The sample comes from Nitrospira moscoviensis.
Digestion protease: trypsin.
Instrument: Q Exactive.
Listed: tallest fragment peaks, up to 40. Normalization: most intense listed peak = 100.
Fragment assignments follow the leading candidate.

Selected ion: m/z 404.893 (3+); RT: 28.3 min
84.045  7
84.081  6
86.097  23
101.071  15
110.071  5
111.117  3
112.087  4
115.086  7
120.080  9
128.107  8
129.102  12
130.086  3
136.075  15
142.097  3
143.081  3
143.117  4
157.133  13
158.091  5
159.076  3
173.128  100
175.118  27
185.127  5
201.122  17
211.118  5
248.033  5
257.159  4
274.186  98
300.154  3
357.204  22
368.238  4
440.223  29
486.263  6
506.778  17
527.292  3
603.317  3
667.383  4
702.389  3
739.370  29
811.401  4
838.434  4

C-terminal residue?
Arginine, written R.

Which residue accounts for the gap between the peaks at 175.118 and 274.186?
The distance between the peaks is 99.068, which fits the residue mass of valine (V), 99.068.

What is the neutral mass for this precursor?
1211.657 Da, which is the difference m/z − 1.00728 multiplied by 3.

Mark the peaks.
175.118 is y(1); 274.186 is y(2); 486.263 is y(4); 357.204 is y(6) 2+; 506.778 is y(9) 2+; 201.122 is b(2); 158.091 is y(1)-NH3; 257.159 is y(2)-NH3; 811.401 is y(7)-NH3; 173.128 is a(2); 157.133 is int. AL-CO; 185.127 is int. AL; 300.154 is int. ALD; 440.223 is int. DARP; 86.097 is imm L/I; 112.087 is imm R-NH3

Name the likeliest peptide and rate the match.
TVALDARPDVR
ID confidence: 99%

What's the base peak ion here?
The ion observed at m/z 173.128 is a(2). It represents the first 2 residues (TV), charge 1+, minus CO.

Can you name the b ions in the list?
b2.